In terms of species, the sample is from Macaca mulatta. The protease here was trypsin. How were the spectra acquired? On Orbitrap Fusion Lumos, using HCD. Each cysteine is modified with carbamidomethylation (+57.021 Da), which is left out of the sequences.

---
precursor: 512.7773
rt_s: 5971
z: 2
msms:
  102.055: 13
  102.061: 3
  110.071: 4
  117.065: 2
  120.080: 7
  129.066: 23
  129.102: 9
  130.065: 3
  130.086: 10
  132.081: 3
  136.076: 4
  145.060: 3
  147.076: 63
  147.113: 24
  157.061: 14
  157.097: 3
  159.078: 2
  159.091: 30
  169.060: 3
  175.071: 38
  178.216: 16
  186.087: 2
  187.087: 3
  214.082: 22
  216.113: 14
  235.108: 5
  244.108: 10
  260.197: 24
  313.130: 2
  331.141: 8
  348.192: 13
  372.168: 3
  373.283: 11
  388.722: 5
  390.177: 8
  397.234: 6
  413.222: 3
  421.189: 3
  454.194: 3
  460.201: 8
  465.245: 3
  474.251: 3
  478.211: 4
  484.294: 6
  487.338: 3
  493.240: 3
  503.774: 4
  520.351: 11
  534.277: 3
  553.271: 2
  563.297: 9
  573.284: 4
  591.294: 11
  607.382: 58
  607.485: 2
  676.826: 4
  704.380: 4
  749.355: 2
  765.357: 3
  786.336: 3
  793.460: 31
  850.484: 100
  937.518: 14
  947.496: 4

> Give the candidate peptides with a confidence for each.
SSGWSFIIK (confidence 99%)

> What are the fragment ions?
int SG-CO 117.065
immonium F 120.080
y1-H2O 129.102
y1-NH3 130.086
int SG 145.060
a2 147.076
y1 147.113
b2-H2O 157.061
immonium W 159.091
b2 175.071
b3-H2O 214.082
int GW-CO 216.113
int SF 235.108
int GW 244.108
y2 260.197
int SGW-H2O 313.130
int SGW 331.141
int SFI 348.192
y3 373.283
y6-NH3++ 388.722
y6++ 397.234
int WSF 421.189
int GWSF 478.211
precursor-H2O++ 503.774
y4 520.351
y5 607.382
b7 765.357
y6 793.460
y7 850.484
y8 937.518

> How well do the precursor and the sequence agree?
The mass error is +1.1 ppm, as the calculated m/z is 512.7767.

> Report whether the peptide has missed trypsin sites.
No, none.

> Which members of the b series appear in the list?
b2 and b7.